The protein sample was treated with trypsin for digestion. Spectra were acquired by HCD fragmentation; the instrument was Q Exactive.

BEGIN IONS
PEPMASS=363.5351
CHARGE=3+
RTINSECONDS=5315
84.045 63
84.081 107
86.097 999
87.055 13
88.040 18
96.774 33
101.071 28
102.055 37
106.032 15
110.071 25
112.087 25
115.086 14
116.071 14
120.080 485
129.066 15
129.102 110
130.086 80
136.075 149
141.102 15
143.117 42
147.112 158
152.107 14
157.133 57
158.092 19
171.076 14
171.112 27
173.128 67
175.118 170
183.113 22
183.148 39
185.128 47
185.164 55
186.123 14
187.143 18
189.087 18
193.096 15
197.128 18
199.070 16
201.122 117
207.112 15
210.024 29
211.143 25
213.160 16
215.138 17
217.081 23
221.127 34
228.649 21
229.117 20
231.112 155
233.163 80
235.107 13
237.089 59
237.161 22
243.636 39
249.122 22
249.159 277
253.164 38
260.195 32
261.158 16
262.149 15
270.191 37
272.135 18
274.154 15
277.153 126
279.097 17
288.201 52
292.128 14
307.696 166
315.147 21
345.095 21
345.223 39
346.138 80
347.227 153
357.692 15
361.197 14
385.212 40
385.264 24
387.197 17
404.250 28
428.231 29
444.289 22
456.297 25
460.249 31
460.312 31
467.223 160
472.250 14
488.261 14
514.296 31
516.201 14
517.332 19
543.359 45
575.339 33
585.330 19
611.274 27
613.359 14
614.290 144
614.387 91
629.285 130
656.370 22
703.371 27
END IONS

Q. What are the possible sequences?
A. LRN(+0.98)EDISLK
Match probability: 0.98
Alternatives: none found

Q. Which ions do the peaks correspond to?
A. y1 147.112 | y2 260.195 | y3 347.227 | y4 460.312 | y5 575.339 | y8^2+ 488.261 | b2 270.191 | b5 629.285 | b5^2+ 315.147 | y1-H2O 129.102 | y1-NH3 130.086 | b2-NH3 253.164 | b4-NH3^2+ 249.122 | b5-H2O 611.274 | int RN(+0.98)ED 516.201 | imm. E-H2O 84.045 | imm. K-NH3 84.081 | imm. L/I 86.097 | imm. D 88.040 | imm. E 102.055 | imm. R-NH3 112.087

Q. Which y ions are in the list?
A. y1, y2, y3, y4, y5 and y8.